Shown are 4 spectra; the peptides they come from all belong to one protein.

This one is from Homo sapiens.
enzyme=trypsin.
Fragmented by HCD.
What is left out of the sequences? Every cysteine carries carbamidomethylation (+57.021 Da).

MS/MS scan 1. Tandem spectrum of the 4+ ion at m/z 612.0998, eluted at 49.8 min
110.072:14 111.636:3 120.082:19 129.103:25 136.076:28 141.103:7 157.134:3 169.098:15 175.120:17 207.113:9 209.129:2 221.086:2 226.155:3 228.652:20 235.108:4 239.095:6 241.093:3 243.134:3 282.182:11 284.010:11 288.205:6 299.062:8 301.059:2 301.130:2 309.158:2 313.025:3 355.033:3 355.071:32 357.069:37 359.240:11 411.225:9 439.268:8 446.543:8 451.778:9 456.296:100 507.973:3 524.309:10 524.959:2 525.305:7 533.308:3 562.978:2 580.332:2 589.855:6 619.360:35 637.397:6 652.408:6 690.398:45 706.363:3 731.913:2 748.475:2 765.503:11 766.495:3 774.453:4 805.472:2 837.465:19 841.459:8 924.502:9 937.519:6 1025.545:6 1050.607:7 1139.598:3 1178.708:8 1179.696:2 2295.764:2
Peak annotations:
y1 +R: 175.120
y2 +I: 288.205
y3 +A: 359.240
y4 +P: 456.296
y4^2: 228.652
y5 +Y: 619.360
y6 +A: 690.398
y7 +F: 837.465
y8 +S: 924.502
y9 +T: 1025.545
y10 +N: 1139.598
b2 +KP: 226.155
b6: 652.408
b7 +L: 765.503
b8^2 +H: 451.778
b9^2 +Y: 533.308
b10 +L: 1178.708
b10^2: 589.855
b13^3 +KNT: 507.973
y4-17: 439.268
b2-17: 209.129
b7-17: 748.475
b9-18^2: 524.309
internal PA-28: 141.103
internal PA: 169.098
internal SF-28: 207.113
internal SF: 235.108
internal LE: 243.134
internal PAL: 282.182
internal HY: 301.130
internal PALE: 411.225
internal PALELL: 637.397
imm. H: 110.072
imm. F: 120.082
imm. Y: 136.076
Candidates:
1) KPALELLHYLKNTSFAYPAIR - confident, 99%

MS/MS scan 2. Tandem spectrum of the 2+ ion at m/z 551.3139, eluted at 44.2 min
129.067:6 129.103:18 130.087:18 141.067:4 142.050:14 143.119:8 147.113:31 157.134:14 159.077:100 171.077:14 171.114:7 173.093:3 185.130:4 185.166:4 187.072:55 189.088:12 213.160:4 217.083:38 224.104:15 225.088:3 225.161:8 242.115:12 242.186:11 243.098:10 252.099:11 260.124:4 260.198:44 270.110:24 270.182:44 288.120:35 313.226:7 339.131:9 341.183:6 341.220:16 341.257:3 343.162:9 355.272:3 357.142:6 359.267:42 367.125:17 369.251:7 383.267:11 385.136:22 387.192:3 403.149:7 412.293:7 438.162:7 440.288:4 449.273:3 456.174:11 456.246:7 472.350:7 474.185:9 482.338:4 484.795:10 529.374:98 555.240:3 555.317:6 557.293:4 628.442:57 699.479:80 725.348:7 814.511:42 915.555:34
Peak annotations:
y1 +K: 147.113
y2 +L: 260.198
y3 +V: 359.267
y4 +I: 472.350
y5 +G: 529.374
y6 +V: 628.442
y7 +A: 699.479
y8 +D: 814.511
y9 +T: 915.555
b2 +N(deam)A: 187.072
b3 +T: 288.120
b4 +D: 403.149
b5 +A: 474.185
y1-18: 129.103
y1-17: 130.087
y2-18: 242.186
y3-18: 341.257
y9-18^2: 449.273
y10-18^2: 484.795
b3-18: 270.110
b4-18: 385.136
b5-18: 456.174
b6-18: 555.240
b8-18: 725.348
a2: 159.077
a3: 260.124
internal AV-28: 143.119
internal AV: 171.114
internal AT: 173.093
internal IV-28: 185.166
internal TD-28: 189.088
internal IV: 213.160
internal TD: 217.083
internal VGI: 270.182
internal AVGI: 341.220
internal DAVG: 343.162
internal VGIV: 369.251
internal GIVL: 383.267
internal TDAV: 387.192
Candidates:
1) N(deam)ATDAVGIVLK - confident, 99%

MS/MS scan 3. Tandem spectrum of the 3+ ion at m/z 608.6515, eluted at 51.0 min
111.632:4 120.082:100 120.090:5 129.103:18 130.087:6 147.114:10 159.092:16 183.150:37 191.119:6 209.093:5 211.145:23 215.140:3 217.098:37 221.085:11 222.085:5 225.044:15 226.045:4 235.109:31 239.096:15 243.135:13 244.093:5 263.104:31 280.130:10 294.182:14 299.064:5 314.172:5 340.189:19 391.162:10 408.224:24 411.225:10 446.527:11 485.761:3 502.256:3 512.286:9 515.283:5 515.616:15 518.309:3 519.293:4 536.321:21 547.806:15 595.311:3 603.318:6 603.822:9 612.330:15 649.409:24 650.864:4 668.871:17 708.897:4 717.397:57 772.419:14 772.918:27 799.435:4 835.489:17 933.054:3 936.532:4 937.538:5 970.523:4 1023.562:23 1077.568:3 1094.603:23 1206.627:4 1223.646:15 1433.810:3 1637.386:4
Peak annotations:
y1 +K: 147.114
y2 +F: 294.182
y3 +N: 408.224
y4 +K: 536.321
y5 +L: 649.409
y6 +W: 835.489
y7 +T: 936.532
y8 +S: 1023.562
y8^2: 512.286
y9 +A: 1094.603
y9^2: 547.806
y10 +E: 1223.646
y10^2: 612.330
y11^2 +L: 668.871
y12^2 +P: 717.397
b2 +FD: 263.104
b3 +Q: 391.162
y1-18: 129.103
y1-17: 130.087
y4-18: 518.309
y4-17: 519.293
y9-17: 1077.568
y10-17: 1206.627
y10-18^2: 603.318
y13-18^2: 772.419
y13-17^2: 772.918
a2: 235.109
internal PL-28: 183.150
internal PL: 211.145
internal LE-28: 215.140
internal LE: 243.135
internal DQ: 244.093
internal LEA: 314.172
internal PLE: 340.189
internal PLEA: 411.225
imm. F: 120.082
imm. W: 159.092
Candidates:
1) FDQPLEASTWLKNFK - confident, 99%

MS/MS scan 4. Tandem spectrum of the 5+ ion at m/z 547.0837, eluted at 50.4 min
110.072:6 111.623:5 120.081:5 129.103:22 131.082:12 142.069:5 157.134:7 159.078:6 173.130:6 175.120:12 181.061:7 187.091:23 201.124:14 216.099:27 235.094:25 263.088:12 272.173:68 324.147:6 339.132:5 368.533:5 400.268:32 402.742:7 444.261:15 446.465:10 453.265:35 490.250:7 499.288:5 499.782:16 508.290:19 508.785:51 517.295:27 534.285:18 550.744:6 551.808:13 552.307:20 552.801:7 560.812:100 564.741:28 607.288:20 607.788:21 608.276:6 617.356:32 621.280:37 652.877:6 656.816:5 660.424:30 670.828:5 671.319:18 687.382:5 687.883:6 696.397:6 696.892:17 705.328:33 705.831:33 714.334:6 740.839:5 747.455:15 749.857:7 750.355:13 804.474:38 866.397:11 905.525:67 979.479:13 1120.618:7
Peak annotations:
y1 +R: 175.120
y2 +P: 272.173
y3 +K: 400.268
y5 +LF: 660.424
y6 +S: 747.455
y7 +G: 804.474
y7^2: 402.742
y8 +T: 905.525
y8^2: 453.265
y9^2 +Q: 517.295
y10 +S: 1120.618
y10^2: 560.812
y11^2 +L: 617.356
y12^2 +A: 652.877
y13^2 +S: 696.397
b2 +MM: 263.088
b10^2: 564.741
b11^2 +I: 621.280
b13^2 +VS: 714.334
b14^2 +A: 749.857
y8-18^2: 444.261
y9-18^2: 508.290
y9-17^2: 508.785
y10-18^2: 551.808
y13-18^2: 687.382
y13-17^2: 687.883
b3-18^2: 187.091
b13-18^2: 705.328
a2: 235.094
internal SA-28: 131.082
internal SA: 159.078
internal LS-28: 173.130
internal LS: 201.124
internal SQ: 216.099
internal WH: 324.147
imm. H: 110.072
imm. F: 120.081
b13-18^2 isotope: 705.831
Candidates:
1) MMKNDWHGGAIVSALSQTGSLFKPR - confident, 99%

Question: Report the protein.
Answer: Small ribosomal subunit protein mS29 (DAP3, P51398).

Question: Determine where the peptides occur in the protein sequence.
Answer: KPALELLHYLKNTSFAYPAIR (103-123), FDQPLEASTWLKNFK (178-192), NATDAVGIVLK (235-245), MMKNDWHGGAIVSALSQTGSLFKPR (296-320).

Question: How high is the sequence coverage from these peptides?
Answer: Residue count: 72 covered of 398 total (18%).